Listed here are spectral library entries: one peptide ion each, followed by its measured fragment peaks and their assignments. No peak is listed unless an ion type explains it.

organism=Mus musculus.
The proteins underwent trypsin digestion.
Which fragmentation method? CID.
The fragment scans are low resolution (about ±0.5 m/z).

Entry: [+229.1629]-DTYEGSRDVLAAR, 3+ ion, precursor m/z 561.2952
175.18; 78 "y1" | 345.18; 74 "b1" | 430.33; 70 "y4" | 446.28; 70 "b2" | 472.86; 1000 "y9^2+" | 519.95; 106 "b7^2+" | 529.44; 823 "y5" | 555.26; 570 "parent-H2O^3+"
577.33; 253 "b8^2+" | 609.23; 105 "b3" | 626.76; 111 "b9^2+" | 644.28; 115 "y6" | 669.44; 280 "y12^2+" | 683.28; 186 "b10^2+" | 718.91; 375 "b11^2+" | 738.22; 444 "b4"
739.22; 81 "b4 isotope" | 754.41; 685 "b12^2+"
Confidence: 0.99

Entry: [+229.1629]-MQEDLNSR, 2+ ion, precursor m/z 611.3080
262.22; 74 "y2" | 333.25; 38 "a1" | 359.17; 26 "y3-NH3" | 361.25; 72 "b1" | 376.18; 22 "y3" | 489.25; 930 "y4 or b2" | 587.20; 34 "y5-NH3" | 590.27; 70 "a3"
601.30; 22 "b3-NH3" | 602.57; 447 "parent-H2O^2+" | 604.25; 215 "y5" | 605.29; 54 "y5 isotope" | 618.23; 188 "b3" | 619.22; 20 "b3 isotope" | 733.23; 1000 "y6" | 734.32; 77 "y6 isotope"
846.45; 127 "b5" | 861.33; 101 "y7" | 960.53; 231 "b6" | 1047.39; 66 "b7"
Confidence: 0.99

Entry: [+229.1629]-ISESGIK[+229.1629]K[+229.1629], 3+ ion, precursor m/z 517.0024
343.15; 129 "b1" | 376.22; 185 "y1" | 452.28; 113 "y4^2+" | 495.78; 1000 "y5^2+" | 511.10; 171 "parent-H2O^3+" | 559.15; 162 "b3" | 587.14; 155 "b7^2+" | 603.75; 610 "y7^2+"
Confidence: 0.99